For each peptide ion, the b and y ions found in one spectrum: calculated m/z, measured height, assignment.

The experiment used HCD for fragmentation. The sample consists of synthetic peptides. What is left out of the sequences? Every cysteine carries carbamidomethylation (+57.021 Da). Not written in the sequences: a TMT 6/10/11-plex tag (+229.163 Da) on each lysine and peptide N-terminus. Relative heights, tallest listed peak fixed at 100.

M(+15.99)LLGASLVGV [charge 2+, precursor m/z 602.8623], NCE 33
{818.464, 100} "b6"
{931.548, 80} "b7"
{731.432, 30} "b5"
{175.108, 23} "y2"
{660.395, 21} "b4"
{274.176, 18} "y3"
{1030.617, 9} "b8"
{118.086, 6} "y1"
{1087.638, 4} "b9"
{377.206, 3} "b1"

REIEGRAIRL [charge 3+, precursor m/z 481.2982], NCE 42
{343.227, 100} "y6++"
{472.324, 50} "y4"
{288.203, 39} "y2"
{407.748, 39} "y7++"
{258.161, 37} "b2++"
{757.441, 32} "b4"
{386.271, 29} "b1"
{515.314, 29} "b2"
{193.639, 26} "b1++"
{401.287, 18} "y3"
{132.102, 16} "y1"
{814.462, 16} "b5"
{464.290, 13} "y8++"
{485.785, 13} "b6++"
{628.425, 13} "y5"
{314.703, 11} "b3++"
{379.224, 11} "b4++"
{521.304, 11} "b7++"
{528.812, 11} "y9++"

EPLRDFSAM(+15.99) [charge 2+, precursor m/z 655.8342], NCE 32
{359.213, 100} "b1"
{420.742, 84} "b5++"
{573.311, 71} "b8++"
{952.456, 62} "y8"
{166.053, 34} "y1"
{537.793, 30} "b7++"
{569.350, 21} "b3"
{237.090, 19} "y2"
{363.229, 15} "b4++"
{494.277, 11} "b6++"
{1145.615, 9} "b8"
{1074.578, 8} "b7"
{471.191, 5} "y4"
{840.478, 5} "b5"
{324.122, 4} "y3"
{456.266, 4} "b2"
{987.546, 3} "b6"
{725.451, 2} "b4"

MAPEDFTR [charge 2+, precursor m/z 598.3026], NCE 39
{423.235, 100} "y3"
{432.248, 69} "b2"
{773.370, 64} "b5"
{175.119, 62} "y1"
{361.211, 56} "b1"
{538.262, 18} "y4"
{764.357, 18} "y6"
{835.394, 17} "y7"
{658.343, 13} "b4"
{920.439, 8} "b6"
{276.167, 7} "y2"
{382.682, 2} "y6++"
{529.301, 2} "b3"
{667.305, 2} "y5"

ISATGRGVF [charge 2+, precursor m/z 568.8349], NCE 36
{794.416, 100} "y8"
{408.250, 69} "b6++"
{343.254, 66} "b1"
{166.086, 45} "y1"
{501.323, 45} "b3"
{602.371, 45} "b4"
{659.393, 34} "b5"
{436.761, 33} "b7++"
{430.286, 32} "b2"
{486.295, 26} "b8++"
{707.383, 18} "y7"
{636.346, 13} "y6"
{535.299, 11} "y5"
{478.277, 7} "y4"
{265.155, 6} "y2"
{322.176, 1} "y3"

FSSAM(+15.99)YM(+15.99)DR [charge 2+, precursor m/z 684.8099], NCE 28
{175.119, 100} "y1"
{377.239, 34} "b1"
{622.340, 14} "b4"
{769.375, 14} "b5"
{464.271, 11} "b2"
{1194.501, 11} "b8"
{992.381, 7} "y8"
{551.303, 6} "b3"
{932.439, 6} "b6"
{290.146, 5} "y2"
{437.181, 2} "y3"
{818.317, 2} "y6"
{1079.474, 2} "b7"

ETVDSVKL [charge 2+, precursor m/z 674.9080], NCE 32
{609.361, 100} "b7++"
{359.213, 82} "b1"
{489.360, 39} "y2"
{460.260, 32} "b2"
{559.329, 25} "b3"
{790.487, 20} "y5"
{990.603, 20} "y7"
{588.428, 11} "y3"
{761.388, 11} "b5"
{860.456, 11} "b6"
{889.556, 9} "y6"

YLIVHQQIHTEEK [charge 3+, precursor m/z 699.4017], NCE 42
{619.402, 100} "b3"
{718.470, 91} "b4"
{506.318, 77} "b2"
{735.409, 45} "y4"
{376.276, 39} "y1"
{492.297, 38} "b6++"
{393.234, 37} "b1"
{428.268, 29} "b5++"
{505.318, 28} "y2"
{634.361, 28} "y3"
{872.468, 21} "y5"
{556.327, 20} "b7++"
{855.529, 15} "b5"
{985.552, 6} "y6"
{983.588, 4} "b6"
{1111.646, 3} "b7"
{612.869, 2} "b8++"
{1113.610, 2} "y7"

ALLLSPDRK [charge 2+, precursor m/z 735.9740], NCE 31
{532.377, 100} "y2"
{939.571, 82} "b7"
{376.276, 56} "y1"
{527.375, 50} "b3"
{414.291, 43} "b2"
{831.489, 42} "y5"
{301.207, 40} "b1"
{944.573, 40} "y6"
{640.460, 39} "b4"
{1170.741, 36} "y8"
{1057.657, 35} "y7"
{744.457, 21} "y4"
{1095.672, 19} "b8"
{548.340, 8} "b8++"
{416.248, 5} "y5++"
{529.332, 5} "y7++"

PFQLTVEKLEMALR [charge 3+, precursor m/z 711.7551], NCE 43
{175.119, 100} "y1"
{602.350, 49} "b3"
{490.281, 40} "y4"
{474.291, 32} "b2"
{822.492, 29} "b10++"
{701.429, 24} "b8++"
{715.434, 22} "b4"
{816.482, 16} "b5"
{545.336, 13} "y7++"
{732.407, 13} "y6"
{888.013, 13} "b11++"
{359.240, 10} "y3"
{619.323, 10} "y5"
{709.916, 10} "y10++"
{915.550, 10} "b6"
{757.971, 9} "b9++"
{1044.593, 9} "b7"
{288.203, 8} "y2"
{923.531, 8} "b12++"
{1418.824, 8} "y10"
{980.073, 7} "b13++"
{1218.708, 7} "y8"
{659.392, 6} "y9++"
{766.458, 6} "y11++"
{830.487, 6} "y12++"
{1089.665, 6} "y7"
{904.021, 5} "y13++"
{327.223, 4} "b1"
{609.858, 4} "y8++"
{1317.776, 4} "y9"
{1531.908, 4} "y11"

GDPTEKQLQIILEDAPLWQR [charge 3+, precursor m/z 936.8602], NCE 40
{770.431, 100} "y6"
{402.219, 94} "b2"
{728.414, 58} "b9++"
{607.843, 26} "b7++"
{175.119, 25} "y1"
{664.385, 25} "b8++"
{784.956, 22} "b10++"
{699.394, 18} "y5"
{1127.584, 18} "y9"
{1240.668, 15} "y10"
{543.813, 11} "b6++"
{885.458, 11} "y7"
{1014.500, 11} "y8"
{841.498, 10} "b11++"
{1020.075, 10} "b14++"
{1055.593, 10} "b15++"
{1353.753, 10} "y11"
{287.192, 8} "b1"
{1481.811, 7} "y12"
{303.178, 6} "y2"
{489.257, 6} "y3"
{898.040, 5} "b12++"
{1204.181, 4} "y18++"
{1594.895, 4} "y13"
{499.271, 3} "b3"

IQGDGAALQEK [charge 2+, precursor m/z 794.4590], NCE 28
{643.361, 100} "b4"
{945.557, 79} "y7"
{343.254, 32} "b1"
{376.276, 24} "y1"
{471.313, 18} "b2"
{1117.605, 12} "y9"
{1245.664, 11} "y10"
{505.318, 10} "y2"
{633.377, 10} "y3"
{842.457, 8} "b7"
{528.334, 7} "b3"
{746.461, 7} "y4"
{771.420, 6} "b6"
{817.498, 6} "y5"
{955.541, 6} "b8"
{1060.584, 6} "y8"
{1212.642, 6} "b10"
{1083.600, 4} "b9"
{700.383, 3} "b5"
{888.535, 3} "y6"
{623.335, 2} "y10++"